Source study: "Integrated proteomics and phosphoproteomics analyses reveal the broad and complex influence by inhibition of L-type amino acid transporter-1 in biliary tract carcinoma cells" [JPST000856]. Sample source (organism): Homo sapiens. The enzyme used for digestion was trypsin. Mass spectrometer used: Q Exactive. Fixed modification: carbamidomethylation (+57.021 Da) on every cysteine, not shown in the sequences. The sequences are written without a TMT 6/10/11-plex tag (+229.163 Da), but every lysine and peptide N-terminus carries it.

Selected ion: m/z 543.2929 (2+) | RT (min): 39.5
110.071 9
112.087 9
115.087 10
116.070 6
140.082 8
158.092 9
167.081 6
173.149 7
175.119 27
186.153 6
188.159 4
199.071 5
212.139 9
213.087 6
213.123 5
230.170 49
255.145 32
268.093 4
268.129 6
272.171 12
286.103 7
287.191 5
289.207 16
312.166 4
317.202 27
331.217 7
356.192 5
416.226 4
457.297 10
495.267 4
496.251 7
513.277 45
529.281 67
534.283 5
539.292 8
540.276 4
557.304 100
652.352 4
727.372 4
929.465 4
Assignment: SPN(deam)PSTPR, 98%
Elemental formula: C43[13C]4H77N12[15N]O16 | Error: -0.3 ppm | Matched intensity: 66% | Bonds covered: 4 of 7 | Source protein: Ribosomal L1 domain-containing protein 1 (RSL1D1, O76021) | Protein positions: 396-403 | Species: Homo sapiens | Neutral mass: 1084.571 Da
Fragment matches:
175.119,y(1)
272.171,y(2)
557.304,y(5)
317.202,b(1)
529.281,b(3)
158.092,y(1)-NH3
255.145,y(2)-NH3
356.192,y(3)-NH3
539.292,y(5)-H2O
540.276,y(5)-NH3
289.207,a(1)
534.283,parent-H2O++
213.087,int(PN(deam))
112.087,imm R-NH3
230.170,tag ion